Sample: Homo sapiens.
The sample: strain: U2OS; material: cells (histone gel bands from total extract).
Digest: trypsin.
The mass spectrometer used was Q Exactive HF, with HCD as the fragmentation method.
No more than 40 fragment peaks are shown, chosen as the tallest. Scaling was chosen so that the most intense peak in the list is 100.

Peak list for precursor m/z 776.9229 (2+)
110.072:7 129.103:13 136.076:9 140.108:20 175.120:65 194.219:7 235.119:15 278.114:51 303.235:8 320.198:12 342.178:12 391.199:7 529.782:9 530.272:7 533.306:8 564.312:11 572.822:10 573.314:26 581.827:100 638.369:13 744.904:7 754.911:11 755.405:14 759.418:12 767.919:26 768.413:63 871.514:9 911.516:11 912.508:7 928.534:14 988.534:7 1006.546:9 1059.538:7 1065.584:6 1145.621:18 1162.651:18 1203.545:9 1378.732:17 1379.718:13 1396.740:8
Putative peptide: YNIPHGPVVGSTRR (good)
Modifications: none; Formula: C68H109N23O19; Monoisotopic mass: 1551.8270 Da; Precursor error: +2.7 ppm; Intensity explained: 70%; Backbone bonds with an ion: 6 of 13; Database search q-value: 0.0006; Taxon: Homo sapiens; Neutral mass: 1551.831 Da
What each peak is: 110.072 -> H immonium, 136.076 -> Y immonium, 175.120 -> y1, 235.119 -> int. PH, 278.114 -> b2, 391.199 -> b3, 533.306 -> y10^2, 572.822 -> y11-H2O^2, 573.314 -> y11-NH3^2, 581.827 -> y11^2, 638.369 -> y12^2, 767.919 -> precursor-H2O^2, 768.413 -> precursor-NH3^2, 871.514 -> y8, 911.516 -> y9-NH3, 928.534 -> y9, 1145.621 -> y11-NH3, 1162.651 -> y11, 1378.732 -> b13